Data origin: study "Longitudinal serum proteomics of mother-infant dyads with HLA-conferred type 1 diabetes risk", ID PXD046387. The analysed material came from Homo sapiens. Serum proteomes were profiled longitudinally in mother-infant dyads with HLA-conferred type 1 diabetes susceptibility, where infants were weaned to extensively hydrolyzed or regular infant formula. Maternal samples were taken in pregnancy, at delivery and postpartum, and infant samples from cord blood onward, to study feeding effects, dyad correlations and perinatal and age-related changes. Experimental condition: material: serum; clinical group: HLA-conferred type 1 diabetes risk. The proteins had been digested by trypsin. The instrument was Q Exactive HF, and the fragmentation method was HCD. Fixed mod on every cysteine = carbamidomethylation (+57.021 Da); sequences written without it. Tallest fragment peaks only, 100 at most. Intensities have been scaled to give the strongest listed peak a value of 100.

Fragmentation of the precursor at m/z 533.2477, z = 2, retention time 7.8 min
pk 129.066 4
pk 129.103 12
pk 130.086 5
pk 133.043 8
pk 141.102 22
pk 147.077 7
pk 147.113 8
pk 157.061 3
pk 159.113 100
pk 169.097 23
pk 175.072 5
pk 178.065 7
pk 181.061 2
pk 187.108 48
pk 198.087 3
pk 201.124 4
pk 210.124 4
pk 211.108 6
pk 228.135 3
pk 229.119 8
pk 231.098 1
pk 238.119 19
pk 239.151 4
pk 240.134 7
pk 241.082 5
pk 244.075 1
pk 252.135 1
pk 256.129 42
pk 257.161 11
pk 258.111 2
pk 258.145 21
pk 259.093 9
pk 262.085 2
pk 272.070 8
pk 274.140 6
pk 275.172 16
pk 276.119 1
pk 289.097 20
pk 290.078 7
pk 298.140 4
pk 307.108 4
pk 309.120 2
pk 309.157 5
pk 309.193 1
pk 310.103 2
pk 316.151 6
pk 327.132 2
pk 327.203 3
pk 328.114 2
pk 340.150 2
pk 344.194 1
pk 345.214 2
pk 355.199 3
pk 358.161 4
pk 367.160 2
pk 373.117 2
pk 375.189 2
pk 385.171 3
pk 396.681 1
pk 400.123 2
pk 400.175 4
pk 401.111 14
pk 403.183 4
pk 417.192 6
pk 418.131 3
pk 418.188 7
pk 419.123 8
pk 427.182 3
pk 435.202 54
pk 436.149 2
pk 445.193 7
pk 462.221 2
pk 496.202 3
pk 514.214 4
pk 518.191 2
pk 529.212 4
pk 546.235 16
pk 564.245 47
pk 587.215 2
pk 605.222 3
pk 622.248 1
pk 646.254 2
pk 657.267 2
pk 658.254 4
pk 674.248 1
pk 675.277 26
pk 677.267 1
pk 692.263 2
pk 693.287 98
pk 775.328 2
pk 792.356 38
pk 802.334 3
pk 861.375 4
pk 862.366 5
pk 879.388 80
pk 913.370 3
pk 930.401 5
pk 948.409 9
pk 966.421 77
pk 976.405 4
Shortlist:
- VSSVEECQK	0.99
Modifications: only the fixed ones | Formula: C42H72N12O18S | Monoisotopic mass: 1064.4808 Da | Precursor error: +0.0 ppm | Explained intensity: 83% | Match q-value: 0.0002 | From protein: Plasma kallikrein (KLKB1, P03952) | Position in protein: 131-139 | Species: Homo sapiens | Residues the ladder does not order: none
Assignments: {"129.103": "y1-H2O", "130.086": "y1-NH3", "133.043": "C(cam) immonium", "147.077": "internal SS-CO", "147.113": "y1", "157.061": "internal SS-H2O", "159.113": "a2", "169.097": "b2-H2O", "175.072": "internal SS", "187.108": "b2", "201.124": "internal VE-CO", "211.108": "internal VE-H2O", "229.119": "internal VE", "231.098": "internal EE-CO", "241.082": "internal EE-H2O", "256.129": "b3-H2O", "257.161": "y2-H2O", "258.145": "y2-NH3", "259.093": "internal EE", "262.085": "internal EC-CO", "272.070": "internal EC-H2O", "274.140": "b3", "275.172": "y2", "289.097": "internal CQ", "290.078": "internal EC", "298.140": "internal SVE-H2O", "316.151": "internal SVE", "340.150": "internal VEE-H2O", "355.199": "b4-H2O", "358.161": "internal VEE", "396.681": "y6(2+)", "401.111": "internal EEC-H2O", "403.183": "internal SSVE", "417.192": "y3-H2O", "419.123": "internal EEC", "435.202": "y3", "445.193": "internal SVEE", "518.191": "internal VEEC", "546.235": "y4-H2O", "564.245": "y4", "675.277": "y5-H2O", "693.287": "y5", "775.328": "y6-NH3", "792.356": "y6", "861.375": "y7-H2O", "862.366": "y7-NH3", "879.388": "y7", "948.409": "y8-H2O", "966.421": "y8"}